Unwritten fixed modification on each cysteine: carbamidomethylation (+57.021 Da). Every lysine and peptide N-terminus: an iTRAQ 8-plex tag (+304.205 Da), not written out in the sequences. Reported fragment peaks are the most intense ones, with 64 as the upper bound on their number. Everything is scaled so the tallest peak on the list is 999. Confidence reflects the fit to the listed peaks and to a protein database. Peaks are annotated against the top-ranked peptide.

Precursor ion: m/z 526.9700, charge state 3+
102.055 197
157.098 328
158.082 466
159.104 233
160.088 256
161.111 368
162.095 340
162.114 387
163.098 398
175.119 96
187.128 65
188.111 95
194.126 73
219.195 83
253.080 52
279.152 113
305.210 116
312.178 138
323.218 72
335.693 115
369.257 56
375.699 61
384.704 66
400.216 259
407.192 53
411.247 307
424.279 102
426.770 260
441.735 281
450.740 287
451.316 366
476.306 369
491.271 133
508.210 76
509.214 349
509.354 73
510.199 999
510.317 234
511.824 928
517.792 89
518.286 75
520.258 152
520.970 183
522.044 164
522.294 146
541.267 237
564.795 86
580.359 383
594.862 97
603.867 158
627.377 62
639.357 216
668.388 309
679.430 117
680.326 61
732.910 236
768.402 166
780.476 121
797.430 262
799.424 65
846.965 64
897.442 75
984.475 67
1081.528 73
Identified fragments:
* 102.055 = immonium E
* 279.152 = b2++
* 305.210 = tag ion
* 335.693 = b3++
* 400.216 = b4++
* 441.735 = b5-H2O++
* 450.740 = b5++
* 451.316 = y1
* 491.271 = b6-H2O++
* 520.970 = precursor-H2O+++
* 564.795 = b7++
* 580.359 = y2
* 679.430 = y3
* 780.476 = y4
* 799.424 = b4
Hits: {"HDLETVEK": 0.99}
Formula: C55[13C]14H115N17[15N]2O22
Calculated monoisotopic mass: 1577.8874 Da
Precursor mass error: +0.5 ppm
Share of listed intensity explained: 22%
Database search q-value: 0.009
Protein: Transketolase (PTTT1_LOCUS46362, A0A8J9SVE5)
Protein positions: 237-244
Protein's organism: Phaeodactylum tricornutum
Observed mass: 1577.888 Da
Cleavage: one end was not made by the enzyme
Order taken from the database: H1-D2

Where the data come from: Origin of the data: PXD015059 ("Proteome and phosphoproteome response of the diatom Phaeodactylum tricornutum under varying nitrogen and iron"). Source organism: Phaeodactylum tricornutum. The sample: material: cells. Protease used: trypsin. For these measurements the instrument was LTQ Orbitrap Velos.